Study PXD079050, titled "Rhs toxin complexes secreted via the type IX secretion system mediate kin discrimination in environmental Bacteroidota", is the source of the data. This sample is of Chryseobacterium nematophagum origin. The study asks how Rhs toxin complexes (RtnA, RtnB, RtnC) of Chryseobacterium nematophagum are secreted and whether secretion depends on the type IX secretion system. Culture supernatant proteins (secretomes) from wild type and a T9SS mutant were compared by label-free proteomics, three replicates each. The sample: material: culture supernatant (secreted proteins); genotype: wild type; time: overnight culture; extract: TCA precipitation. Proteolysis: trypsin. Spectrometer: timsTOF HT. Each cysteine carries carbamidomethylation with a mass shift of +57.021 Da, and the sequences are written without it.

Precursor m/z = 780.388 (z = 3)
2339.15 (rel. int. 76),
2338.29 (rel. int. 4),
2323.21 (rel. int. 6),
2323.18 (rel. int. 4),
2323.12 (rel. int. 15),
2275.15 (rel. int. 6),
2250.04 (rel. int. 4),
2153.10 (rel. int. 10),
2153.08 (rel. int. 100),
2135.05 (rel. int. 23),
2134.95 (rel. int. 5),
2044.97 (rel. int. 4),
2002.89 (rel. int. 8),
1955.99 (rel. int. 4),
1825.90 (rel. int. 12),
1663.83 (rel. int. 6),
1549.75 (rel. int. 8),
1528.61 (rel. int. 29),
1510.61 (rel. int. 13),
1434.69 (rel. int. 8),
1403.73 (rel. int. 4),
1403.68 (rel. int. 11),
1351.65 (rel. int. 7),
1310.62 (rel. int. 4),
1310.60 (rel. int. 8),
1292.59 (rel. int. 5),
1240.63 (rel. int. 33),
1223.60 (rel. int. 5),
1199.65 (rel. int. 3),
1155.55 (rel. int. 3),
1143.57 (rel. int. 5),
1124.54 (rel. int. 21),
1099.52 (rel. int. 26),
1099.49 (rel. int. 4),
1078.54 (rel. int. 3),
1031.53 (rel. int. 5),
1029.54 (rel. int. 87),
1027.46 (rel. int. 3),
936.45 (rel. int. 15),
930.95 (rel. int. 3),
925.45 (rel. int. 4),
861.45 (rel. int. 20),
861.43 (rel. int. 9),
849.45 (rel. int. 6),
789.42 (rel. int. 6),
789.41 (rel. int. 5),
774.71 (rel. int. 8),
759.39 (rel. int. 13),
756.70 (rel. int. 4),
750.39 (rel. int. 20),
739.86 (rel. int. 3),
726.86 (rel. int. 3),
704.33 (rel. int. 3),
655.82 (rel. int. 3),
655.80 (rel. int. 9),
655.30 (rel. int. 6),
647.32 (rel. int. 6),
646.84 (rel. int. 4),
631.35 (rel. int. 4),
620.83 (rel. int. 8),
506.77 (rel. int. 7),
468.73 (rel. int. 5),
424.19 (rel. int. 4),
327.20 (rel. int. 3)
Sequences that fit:
1) ADPTKYIM(ox)YPNPATETVHFK - 99%
Calculated monoisotopic mass: 2338.1304 Da | Explained intensity: 64% | Source protein: T9SS C-terminal target domain-containing protein (D1632_17135, A0A3M7L7G4) | Taxon: Chryseobacterium nematophagum | Precursor neutral mass: 2338.142 Da | Residues whose order the peaks leave open: A1-D2, P3-Y6, T14-E15, T16-K20
Marked peaks: 327.20 is int. PTK; 424.19 is int. YIM(ox); 468.73 is b(8)²⁺; 620.83 is y(11)²⁺; 631.35 is y(5); 655.80 is b(11)²⁺; 704.33 is b(12)²⁺; 739.86 is b(13)²⁺; 750.39 is int. PTKYIM(ox); 774.71 is precursor-NH3³⁺; 789.41 is b(7); 861.45 is y(7); 936.45 is b(8); 1029.54 is y(9); 1099.52 is b(9); 1143.57 is y(10); 1223.60 is y(11)-NH3; 1240.63 is y(11); 1292.59 is b(11)-H2O; 1310.62 is b(11); 1403.68 is y(12); 1663.83 is y(14); 2135.05 is y(18)-H2O; 2153.08 is y(18); 2339.15 is precursor